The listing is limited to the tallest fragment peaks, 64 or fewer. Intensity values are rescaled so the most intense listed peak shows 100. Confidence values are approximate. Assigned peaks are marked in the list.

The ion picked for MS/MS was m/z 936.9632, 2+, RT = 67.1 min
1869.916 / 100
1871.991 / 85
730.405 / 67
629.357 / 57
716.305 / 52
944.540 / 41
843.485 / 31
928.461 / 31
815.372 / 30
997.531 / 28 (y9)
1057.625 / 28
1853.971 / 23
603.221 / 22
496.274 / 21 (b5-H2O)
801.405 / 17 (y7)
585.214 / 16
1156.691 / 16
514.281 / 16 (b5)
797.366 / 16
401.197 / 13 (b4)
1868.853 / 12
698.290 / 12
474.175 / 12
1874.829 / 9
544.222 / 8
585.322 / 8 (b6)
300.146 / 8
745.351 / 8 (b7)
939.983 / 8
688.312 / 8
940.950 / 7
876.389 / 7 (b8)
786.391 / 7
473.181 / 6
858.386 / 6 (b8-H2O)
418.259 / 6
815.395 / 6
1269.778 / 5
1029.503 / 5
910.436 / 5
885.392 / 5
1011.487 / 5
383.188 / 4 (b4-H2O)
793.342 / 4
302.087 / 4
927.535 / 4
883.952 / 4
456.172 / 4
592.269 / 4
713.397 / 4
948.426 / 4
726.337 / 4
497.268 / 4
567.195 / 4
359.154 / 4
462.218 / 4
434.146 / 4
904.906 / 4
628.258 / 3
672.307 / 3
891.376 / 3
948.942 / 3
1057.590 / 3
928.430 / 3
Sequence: ADITIAC[+57.0215]MPVPIEEASR (prob. 90%)
Elemental formula: C79H133N21O27S2
Precursor error: -0.1 ppm
Backbone bonds with an ion: 6 of 16
Observed mass: 1871.912 Da
Order taken from the database: A1-T4, P9-V10, P11-R17

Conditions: Digestion was done with trypsin.